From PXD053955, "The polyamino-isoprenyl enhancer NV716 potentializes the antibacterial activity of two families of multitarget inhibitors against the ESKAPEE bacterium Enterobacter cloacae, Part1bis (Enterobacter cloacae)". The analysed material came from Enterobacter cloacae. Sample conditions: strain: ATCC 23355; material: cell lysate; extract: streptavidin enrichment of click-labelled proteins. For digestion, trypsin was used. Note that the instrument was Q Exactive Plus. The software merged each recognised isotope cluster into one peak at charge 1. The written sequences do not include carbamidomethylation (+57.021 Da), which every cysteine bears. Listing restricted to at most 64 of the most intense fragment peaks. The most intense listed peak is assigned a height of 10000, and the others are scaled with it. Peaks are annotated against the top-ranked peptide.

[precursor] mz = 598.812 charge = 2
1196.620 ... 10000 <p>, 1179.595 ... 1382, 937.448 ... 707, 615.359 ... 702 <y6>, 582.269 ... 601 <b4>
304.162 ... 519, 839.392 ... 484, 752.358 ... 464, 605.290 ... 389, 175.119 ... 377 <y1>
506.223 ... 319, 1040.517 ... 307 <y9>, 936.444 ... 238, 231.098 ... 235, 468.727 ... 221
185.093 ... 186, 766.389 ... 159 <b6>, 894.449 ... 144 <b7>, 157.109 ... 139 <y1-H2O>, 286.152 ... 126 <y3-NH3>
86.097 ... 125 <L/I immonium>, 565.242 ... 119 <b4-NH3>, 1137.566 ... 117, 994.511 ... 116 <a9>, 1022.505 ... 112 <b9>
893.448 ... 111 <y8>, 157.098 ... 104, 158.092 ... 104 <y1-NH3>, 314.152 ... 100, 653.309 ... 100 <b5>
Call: RFYDALQGAR 0.99
PTMs: none | Chemical formula: C53H81N17O15 | Matched intensity: 71% | Bonds covered: 7 of 9 | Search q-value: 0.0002